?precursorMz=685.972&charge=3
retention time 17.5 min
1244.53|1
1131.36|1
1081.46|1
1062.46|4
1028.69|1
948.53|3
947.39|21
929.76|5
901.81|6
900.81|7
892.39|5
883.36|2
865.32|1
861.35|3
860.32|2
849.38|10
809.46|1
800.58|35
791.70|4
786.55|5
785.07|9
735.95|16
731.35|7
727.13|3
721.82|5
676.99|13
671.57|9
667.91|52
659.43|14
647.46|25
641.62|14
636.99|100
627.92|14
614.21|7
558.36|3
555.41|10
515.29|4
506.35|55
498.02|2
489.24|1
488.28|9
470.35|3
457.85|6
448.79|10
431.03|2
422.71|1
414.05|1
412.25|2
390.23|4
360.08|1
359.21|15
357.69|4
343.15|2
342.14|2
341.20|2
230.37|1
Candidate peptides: {"[+229.1629]-C[+57.0215]PARLS[+79.9663]DSENEEPSR": 0.99}
Modifications: a TMT 6/10/11-plex tag on the N-terminus, carbamidomethylation on C1 and phosphorylation on S6; Formula: C76[13C]4H132N24[15N]O34PS; Organism: Homo sapiens; Observed mass: 2054.894 Da; Residues whose order the peaks leave open: P2-A3, L5-S6, N10-E11, P13-R15
Fragment ions: {"359.21": "y3", "488.28": "y4", "731.35": "y6", "860.32": "y7", "431.03": "y7^2+", "947.39": "y8", "1062.46": "y9", "390.23": "b1", "558.36": "b3", "357.69": "b4^2+", "555.41": "b7^2+", "341.20": "y3-H2O", "1244.53": "y11-H3PO4", "448.79": "b6-H3PO4^2+", "506.35": "b7-H3PO4^2+", "614.21": "b9-H3PO4^2+", "735.95": "b11-H3PO4^2+", "800.58": "b12-H3PO4^2+", "892.39": "b14-H3PO4^2+", "671.57": "b10-H3PO4^2+ or y11^2+", "785.07": "b11^2+ or y14-H3PO4^2+", "849.38": "b12^2+ or b13-H3PO4^2+", "360.08": "y3 isotope", "489.24": "y4 isotope", "948.53": "y8 isotope"}

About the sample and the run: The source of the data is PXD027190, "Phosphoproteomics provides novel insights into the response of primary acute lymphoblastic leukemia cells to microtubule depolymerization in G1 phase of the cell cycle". Origin (species): Homo sapiens. Experimental condition: strain: ALL-5 primary acute lymphoblastic leukemia cells; material: cells (G1 phase, elutriated); health: acute lymphoblastic leukemia; medium: Iscove's Modified Dulbecco's Medium with supplements; extract: phosphopeptide enriched (TiO2 and Fe-NTA). Digestion protease: trypsin. The measurements were made on Orbitrap Fusion Lumos. Fragment masses are of low resolution, good to about 0.5 m/z.